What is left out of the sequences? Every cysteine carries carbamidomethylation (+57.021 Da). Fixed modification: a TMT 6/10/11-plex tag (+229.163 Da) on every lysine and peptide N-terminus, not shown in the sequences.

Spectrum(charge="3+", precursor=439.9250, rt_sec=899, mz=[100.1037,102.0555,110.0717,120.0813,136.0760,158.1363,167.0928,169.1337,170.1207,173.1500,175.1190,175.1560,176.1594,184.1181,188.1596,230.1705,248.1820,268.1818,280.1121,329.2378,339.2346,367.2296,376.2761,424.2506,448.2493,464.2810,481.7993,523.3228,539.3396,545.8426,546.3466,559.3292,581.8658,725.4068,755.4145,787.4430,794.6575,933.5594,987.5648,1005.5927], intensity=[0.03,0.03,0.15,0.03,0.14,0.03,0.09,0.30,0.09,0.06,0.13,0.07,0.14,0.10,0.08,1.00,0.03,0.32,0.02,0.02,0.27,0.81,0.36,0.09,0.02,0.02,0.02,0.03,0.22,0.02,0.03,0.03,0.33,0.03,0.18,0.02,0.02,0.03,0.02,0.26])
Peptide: HPVSEYK 98%
PTMs: only the fixed ones; Calculated mass: 1316.7494 Da; Explained intensity: 58%; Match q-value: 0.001; Protein match: Procollagen galactosyltransferase 1 (COLGALT1, Q8NBJ5); Location: 532-538; Neutral mass: 1316.753 Da; Residues the ladder does not order: S4-E5
Labelled peaks: 102.0555 E immonium; 110.0717 H immonium; 136.0760 Y immonium; 184.1181 b1^2; 230.1705 intact tag; 339.2346 a1; 367.2296 b1; 376.2761 y1; 464.2810 b2; 539.3396 y2; 755.4145 y4

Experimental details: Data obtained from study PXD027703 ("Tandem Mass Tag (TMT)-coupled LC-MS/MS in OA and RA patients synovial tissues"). Species of origin: Homo sapiens. Conditions of this sample: run type: fraction series; material: synovial tissue; mixed groups: rheumatoid arthritis pools and osteoarthritis pools; extract: high pH reversed-phase peptide fraction. The proteins were cleaved with trypsin. Tandem mass spectra were obtained on Q Exactive by means of HCD fragmentation.